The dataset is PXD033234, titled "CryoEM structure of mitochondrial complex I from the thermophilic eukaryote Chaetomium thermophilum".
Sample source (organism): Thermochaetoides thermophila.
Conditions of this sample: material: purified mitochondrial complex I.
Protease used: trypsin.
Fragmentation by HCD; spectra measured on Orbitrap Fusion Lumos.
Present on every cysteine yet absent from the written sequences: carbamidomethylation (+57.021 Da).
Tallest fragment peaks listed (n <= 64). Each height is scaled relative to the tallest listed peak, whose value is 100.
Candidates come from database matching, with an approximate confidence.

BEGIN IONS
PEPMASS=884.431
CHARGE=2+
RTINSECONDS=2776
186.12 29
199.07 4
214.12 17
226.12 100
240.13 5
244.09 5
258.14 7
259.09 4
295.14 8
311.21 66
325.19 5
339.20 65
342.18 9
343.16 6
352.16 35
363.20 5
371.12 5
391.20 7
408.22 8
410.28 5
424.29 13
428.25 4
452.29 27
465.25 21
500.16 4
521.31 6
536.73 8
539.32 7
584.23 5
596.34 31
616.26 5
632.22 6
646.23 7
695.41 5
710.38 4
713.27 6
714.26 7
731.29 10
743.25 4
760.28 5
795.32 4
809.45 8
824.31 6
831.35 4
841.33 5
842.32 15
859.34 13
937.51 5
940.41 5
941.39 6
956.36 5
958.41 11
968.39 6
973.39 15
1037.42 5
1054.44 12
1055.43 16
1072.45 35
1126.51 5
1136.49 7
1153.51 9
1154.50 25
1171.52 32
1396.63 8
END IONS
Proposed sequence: APGGSSSTGEEWSKFIK 60%; or anything else 40%
What each peak is: 226.12 [b3], 352.16 [b5-18], 831.35 [b10], 937.51 [y7]